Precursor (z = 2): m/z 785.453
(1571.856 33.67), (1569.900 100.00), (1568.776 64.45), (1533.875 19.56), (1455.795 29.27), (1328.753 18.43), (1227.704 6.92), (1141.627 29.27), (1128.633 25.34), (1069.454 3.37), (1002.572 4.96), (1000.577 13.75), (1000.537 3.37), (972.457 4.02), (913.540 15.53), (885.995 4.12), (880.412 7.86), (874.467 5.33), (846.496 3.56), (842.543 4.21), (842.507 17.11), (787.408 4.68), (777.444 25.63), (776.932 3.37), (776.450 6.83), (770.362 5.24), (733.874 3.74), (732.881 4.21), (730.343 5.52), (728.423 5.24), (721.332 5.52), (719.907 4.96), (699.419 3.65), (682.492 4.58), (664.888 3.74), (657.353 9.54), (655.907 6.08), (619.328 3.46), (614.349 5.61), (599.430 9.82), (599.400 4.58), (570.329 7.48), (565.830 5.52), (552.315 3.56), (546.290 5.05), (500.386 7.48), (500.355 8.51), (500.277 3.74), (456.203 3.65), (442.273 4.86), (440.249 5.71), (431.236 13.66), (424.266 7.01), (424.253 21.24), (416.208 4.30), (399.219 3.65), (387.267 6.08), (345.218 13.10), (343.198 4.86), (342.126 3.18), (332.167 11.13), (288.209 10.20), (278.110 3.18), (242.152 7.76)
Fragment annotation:
242.152 b(2)
288.209 y(2)
343.198 b(3)
387.267 y(3)
424.253 b(4)-H2O
442.273 b(4)
500.355 y(4)
552.315 b(5)-H2O
570.329 b(5)
599.430 y(5)
614.349 y(11)++
657.353 b(6)
664.888 y(12)++
719.907 y(13)-H2O++
776.450 parent-H2O++
776.932 parent-NH3++
842.507 y(7)
913.540 y(8)
1000.577 y(9)
1128.633 y(10)
1227.704 y(11)
1328.753 y(12)
1569.900 parent
Suggested sequence: LQTVQSADQVLVLR - 0.99
Chemical formula: C68H120N20O22 | Monoisotopic mass: 1568.8886 Da | Backbone bonds with an ion: 10 of 13 | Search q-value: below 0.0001 | Observed mass: 1568.891 Da

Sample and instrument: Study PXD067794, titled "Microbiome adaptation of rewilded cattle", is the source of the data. Species of origin: Bos taurus. Experimental condition: material: feces; setting: rewilded free-ranging herd, forest and coastal foraging; extract: microbial cell protein, in-gel tryptic digest. The digestion used trypsin. Data acquired on timsTOF Pro.